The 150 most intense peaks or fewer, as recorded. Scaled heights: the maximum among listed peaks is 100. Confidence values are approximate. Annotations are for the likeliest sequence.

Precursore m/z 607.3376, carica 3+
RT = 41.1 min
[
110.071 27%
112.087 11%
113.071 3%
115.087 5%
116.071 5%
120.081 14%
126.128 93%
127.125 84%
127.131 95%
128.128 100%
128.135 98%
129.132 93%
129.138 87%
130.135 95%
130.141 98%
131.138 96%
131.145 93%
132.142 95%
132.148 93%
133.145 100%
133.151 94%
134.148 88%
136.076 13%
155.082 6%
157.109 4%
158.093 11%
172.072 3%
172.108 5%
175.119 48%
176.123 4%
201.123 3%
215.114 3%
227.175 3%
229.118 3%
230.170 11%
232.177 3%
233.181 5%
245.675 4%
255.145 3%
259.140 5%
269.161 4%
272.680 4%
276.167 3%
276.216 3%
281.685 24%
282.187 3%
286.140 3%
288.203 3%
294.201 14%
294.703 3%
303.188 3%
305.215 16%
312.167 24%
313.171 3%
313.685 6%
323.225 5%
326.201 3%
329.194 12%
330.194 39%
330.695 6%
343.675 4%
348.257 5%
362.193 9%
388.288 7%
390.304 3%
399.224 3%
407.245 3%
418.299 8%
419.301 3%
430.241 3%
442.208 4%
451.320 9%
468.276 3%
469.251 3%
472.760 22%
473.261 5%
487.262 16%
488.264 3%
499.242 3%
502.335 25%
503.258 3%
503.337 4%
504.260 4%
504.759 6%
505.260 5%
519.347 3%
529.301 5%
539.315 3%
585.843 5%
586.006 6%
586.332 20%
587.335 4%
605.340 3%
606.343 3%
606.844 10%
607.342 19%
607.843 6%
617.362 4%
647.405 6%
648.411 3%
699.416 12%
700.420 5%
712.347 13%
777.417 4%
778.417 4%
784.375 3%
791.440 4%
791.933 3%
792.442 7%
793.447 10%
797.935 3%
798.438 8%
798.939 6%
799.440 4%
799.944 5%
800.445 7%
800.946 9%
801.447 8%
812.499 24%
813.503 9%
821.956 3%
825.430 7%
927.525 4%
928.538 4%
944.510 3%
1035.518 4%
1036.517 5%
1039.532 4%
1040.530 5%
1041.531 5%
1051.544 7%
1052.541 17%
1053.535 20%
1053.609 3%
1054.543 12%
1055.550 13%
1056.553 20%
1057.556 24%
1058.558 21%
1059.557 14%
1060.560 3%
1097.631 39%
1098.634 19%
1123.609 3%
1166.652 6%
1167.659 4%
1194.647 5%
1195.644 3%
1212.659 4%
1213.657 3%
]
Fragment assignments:
175.119	y1
329.194	y3
430.241	y4
487.262	y5
586.332	y6
699.416	y7
812.499	y8
927.525	y9
1097.631	y11
1212.659	y12
362.193	b3 2+
504.759	b6 2+
157.109	y1-H2O
158.093	y1-NH3
215.114	y2-NH3
312.167	y3-NH3
469.251	y5-H2O
1194.647	y12-H2O
944.510	b6-CH4SO
586.006	prec-CH4SO 3+
607.342	prec 3+
286.140	N(deam)GI internal
399.224	GIDI internal
112.087	Imm-R-NH3
305.215	intact tag
126.128	reporter ion
127.125	reporter ion
127.131	reporter ion
128.128	reporter ion
128.135	reporter ion
129.132	reporter ion
129.138	reporter ion
130.135	reporter ion
130.141	reporter ion
131.138	reporter ion
131.145	reporter ion
132.142	reporter ion
132.148	reporter ion
133.145	reporter ion
133.151	reporter ion
134.148	reporter ion
176.123	y1 isotope
313.171	y3-NH3 isotope
488.264	y5 isotope
505.260	b6 2+ isotope
587.335	y6 isotope
700.420	y7 isotope
813.503	y8 isotope
1098.634	y11 isotope
1195.644	y12-H2O isotope
1213.657	y12 isotope
Proposed peptide: (tmtpro)-M(ox)RN(deam)GIDILVGTPGR
Confidence in the match: 99%
Chemical formula: C71[13C]7H135N21[15N]2O24S; Calculated monoisotopic mass: 1818.9947 Da; Matched intensity: 73%; Bond coverage: 10 of 13; Taxon: Homo sapiens; Precursor neutral mass: 1818.991 Da; Residues whose order the peaks leave open: M1-R2, G4-I5, P12-G13

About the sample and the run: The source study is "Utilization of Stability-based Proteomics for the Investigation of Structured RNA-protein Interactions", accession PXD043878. Source species: Homo sapiens. Recorded for this sample: strain: LNCaP; material: nuclear lysate. Peptides were produced with trypsin as the protease. Fragmentation was carried out by HCD, with Orbitrap Exploris 480 as the instrument.